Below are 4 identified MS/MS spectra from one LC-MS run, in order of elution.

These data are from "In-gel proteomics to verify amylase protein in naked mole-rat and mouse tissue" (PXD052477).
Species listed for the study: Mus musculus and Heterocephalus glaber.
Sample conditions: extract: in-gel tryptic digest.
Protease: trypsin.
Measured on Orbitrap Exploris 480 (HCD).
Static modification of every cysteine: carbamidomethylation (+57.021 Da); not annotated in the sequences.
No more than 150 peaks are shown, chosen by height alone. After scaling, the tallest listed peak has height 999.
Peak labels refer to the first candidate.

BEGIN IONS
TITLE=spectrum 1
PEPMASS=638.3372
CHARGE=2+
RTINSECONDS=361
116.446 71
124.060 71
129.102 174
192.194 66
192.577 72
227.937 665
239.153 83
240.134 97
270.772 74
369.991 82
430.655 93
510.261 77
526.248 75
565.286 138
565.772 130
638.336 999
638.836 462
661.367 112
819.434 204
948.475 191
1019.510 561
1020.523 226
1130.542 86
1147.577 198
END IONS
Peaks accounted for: y6 at 661.367, y8 at 819.434, y9 at 948.475, y10 at 1019.510, y10^2 at 510.261, y11 at 1147.577, y11-NH3 at 1130.542, y11-H2O^2 at 565.286, y11-NH3^2 at 565.772, b2-H2O at 239.153, b2-NH3 at 240.134, p^2 at 638.336, p^2+i at 638.836
Sequence: KQAESASEAAKR
How sure: fairly high
Molecular formula: C51H90N18O20; Precursor error: +1.5 ppm; Explained intensity: 67%; Backbone bonds with an ion: 5 of 11; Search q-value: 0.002; Neutral mass: 1274.660 Da; Residues whose order the peaks leave open: S5-A6, S7-R12

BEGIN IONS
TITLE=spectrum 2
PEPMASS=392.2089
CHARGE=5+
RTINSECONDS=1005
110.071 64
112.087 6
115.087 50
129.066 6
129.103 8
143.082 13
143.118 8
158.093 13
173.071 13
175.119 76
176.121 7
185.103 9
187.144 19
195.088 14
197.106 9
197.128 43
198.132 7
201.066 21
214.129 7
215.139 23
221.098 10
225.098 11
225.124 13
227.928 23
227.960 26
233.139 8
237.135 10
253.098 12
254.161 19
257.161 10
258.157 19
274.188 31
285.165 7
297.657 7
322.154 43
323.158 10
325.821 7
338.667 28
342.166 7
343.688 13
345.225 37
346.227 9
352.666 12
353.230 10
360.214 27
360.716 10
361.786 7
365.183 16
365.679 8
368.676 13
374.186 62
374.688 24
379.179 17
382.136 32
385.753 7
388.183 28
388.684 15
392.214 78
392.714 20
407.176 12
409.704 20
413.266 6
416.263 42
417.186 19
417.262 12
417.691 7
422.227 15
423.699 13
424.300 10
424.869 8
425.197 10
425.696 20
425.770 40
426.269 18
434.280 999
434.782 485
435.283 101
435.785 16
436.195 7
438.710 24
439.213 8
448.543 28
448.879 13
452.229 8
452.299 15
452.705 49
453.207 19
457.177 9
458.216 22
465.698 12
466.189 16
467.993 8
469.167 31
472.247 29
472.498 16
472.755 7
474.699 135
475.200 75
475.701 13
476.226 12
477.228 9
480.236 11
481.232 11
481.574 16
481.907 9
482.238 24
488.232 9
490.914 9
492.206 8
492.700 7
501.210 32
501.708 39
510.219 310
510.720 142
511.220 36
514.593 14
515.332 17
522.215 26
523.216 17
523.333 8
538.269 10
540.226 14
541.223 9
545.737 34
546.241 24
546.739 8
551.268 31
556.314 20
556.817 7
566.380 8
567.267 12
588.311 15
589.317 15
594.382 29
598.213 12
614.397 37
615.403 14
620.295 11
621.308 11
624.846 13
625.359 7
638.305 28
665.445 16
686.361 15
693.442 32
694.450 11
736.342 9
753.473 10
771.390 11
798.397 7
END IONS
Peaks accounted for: y1 at 175.119, y2 at 274.188, y3 at 345.225, y4 at 416.263, y5 at 515.332, y6 at 614.397, y7^2 at 385.753, y8^2 at 434.280, y10^2 at 556.314, y11^2 at 624.846, b2 at 143.082, b8^2 at 423.699, b9^2 at 488.232, b9^3 at 325.821, b10^2 at 545.737, b12^3 at 448.543, b13^3 at 481.574, b14^2 at 771.390, b14^3 at 514.593, b15^3 at 538.269, y1-NH3 at 158.093, y2-NH3 at 257.161, y7-NH3 at 753.473, y8-NH3^2 at 425.770, b15-NH3^2 at 798.397, a2 at 115.087, internal AG at 129.066, internal SH-CO at 197.106, internal GR at 214.129, internal SH at 225.098, internal PR at 254.161, internal AGR at 285.165, internal PRV at 353.230, internal HED at 382.136, internal AGRH at 422.227, internal PRVV at 452.299, internal SHED at 469.167, internal GRHE at 480.236, internal PRVVA at 523.333, imm(H) at 110.071, imm(R-NH3) at 112.087, y1+i at 176.121, y3+i at 346.227, y4+i at 417.262, y8-NH3^2+i at 426.269, y8^2+i at 434.782, y8^2+2i at 435.283, y8^2+3i at 435.785, b12^3+i at 448.879, b13^3+i at 481.907, b10^2+i at 546.241, b10^2+2i at 546.739, y10^2+i at 556.817, y6+i at 615.403
Sequence: AAGRHESHEDPRVVAAVR
How sure: high
Molecular formula: C81H133N31O26; Precursor error: +2.2 ppm; Explained intensity: 53%; Backbone bonds with an ion: 12 of 17; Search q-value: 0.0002; Neutral mass: 1956.008 Da; Residues whose order the peaks leave open: G3-S7

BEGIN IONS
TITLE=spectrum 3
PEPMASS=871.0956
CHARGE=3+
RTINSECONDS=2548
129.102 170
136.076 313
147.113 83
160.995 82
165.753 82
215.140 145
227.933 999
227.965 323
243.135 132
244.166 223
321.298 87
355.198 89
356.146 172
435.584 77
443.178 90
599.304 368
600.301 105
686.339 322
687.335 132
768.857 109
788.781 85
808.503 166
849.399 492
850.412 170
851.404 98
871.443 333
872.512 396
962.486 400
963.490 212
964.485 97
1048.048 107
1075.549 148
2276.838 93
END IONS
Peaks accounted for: y1 at 147.113, y2 at 244.166, y5 at 599.304, y6 at 686.339, y7 at 849.399, y8 at 962.486, b2 at 243.135, b13^2 at 768.857, y1-H2O at 129.102, y3-H2O at 355.198, a2 at 215.140, internal PEE at 356.146, internal SPEE at 443.178, imm(Y) at 136.076, y5+i at 600.301, y8+i at 963.490, y8+2i at 964.485
Sequence: ELVEKVTDEYNESLLYSPEEPK
How sure: fairly high
Molecular formula: C116H179N25O43; Precursor error: +2.3 ppm; Explained intensity: 51%; Backbone bonds with an ion: 8 of 21; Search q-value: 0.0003; Neutral mass: 2610.265 Da; Residues whose order the peaks leave open: E1-L2, V3-S13, P18-E20

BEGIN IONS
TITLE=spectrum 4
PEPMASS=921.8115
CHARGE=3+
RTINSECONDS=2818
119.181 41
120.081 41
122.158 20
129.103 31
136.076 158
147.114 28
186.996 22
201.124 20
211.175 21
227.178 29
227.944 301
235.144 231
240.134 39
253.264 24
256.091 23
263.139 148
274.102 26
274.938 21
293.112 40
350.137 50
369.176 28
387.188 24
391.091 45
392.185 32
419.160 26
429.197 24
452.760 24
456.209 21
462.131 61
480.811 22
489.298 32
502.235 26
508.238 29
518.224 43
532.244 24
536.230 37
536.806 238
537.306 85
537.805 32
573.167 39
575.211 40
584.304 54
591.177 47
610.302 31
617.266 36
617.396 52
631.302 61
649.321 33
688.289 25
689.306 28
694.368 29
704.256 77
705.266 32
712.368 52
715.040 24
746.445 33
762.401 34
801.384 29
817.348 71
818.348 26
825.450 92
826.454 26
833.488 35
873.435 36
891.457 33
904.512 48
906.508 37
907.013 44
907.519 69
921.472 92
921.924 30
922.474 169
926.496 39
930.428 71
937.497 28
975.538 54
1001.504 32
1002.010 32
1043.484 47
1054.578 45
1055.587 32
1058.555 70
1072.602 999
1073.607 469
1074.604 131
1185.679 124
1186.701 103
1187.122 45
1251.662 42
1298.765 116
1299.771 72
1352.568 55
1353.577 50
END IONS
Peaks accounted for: y1 at 147.114, y4 at 489.298, y5 at 617.396, y6 at 746.445, y7 at 833.488, y8 at 904.512, y8^2 at 452.760, y9 at 975.538, y10 at 1072.602, y10^2 at 536.806, y11 at 1185.679, y12 at 1298.765, y18^2 at 1001.504, b2 at 263.139, b3 at 392.185, b5 at 536.230, b6 at 649.321, b7 at 762.401, b8 at 891.457, b12 at 1352.568, y1-H2O at 129.103, y10-H2O at 1054.578, b5-H2O at 518.224, b6-H2O at 631.302, b8-H2O at 873.435, a2 at 235.144, a5 at 508.238, internal SI at 201.124, internal PAA at 240.134, internal EGS-H2O at 256.091, internal EGS at 274.102, internal YE at 293.112, internal YEG at 350.137, internal EGSI at 387.188, internal DCD at 391.091, internal LEAD at 429.197, internal PAASE at 456.209, internal ADCD at 462.131, internal CDIL at 502.235, internal PAASEK at 584.304, imm(Y) at 136.076, y10^2+i at 537.306, y10^2+2i at 537.805, y18^2+i at 1002.010, y10-H2O+i at 1055.587, y10+i at 1073.607, y10+2i at 1074.604, y12+i at 1299.771, b12+i at 1353.577
Sequence: VYEGSILEADCDILIPAASEKQLTK
How sure: high
Molecular formula: C121H199N29O42S; Precursor error: +2.8 ppm; Explained intensity: 65%; Backbone bonds with an ion: 17 of 24; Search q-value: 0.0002; Neutral mass: 2762.413 Da; Residues whose order the peaks leave open: V1-Y2, G4-S5, A9-D12, Q22-T24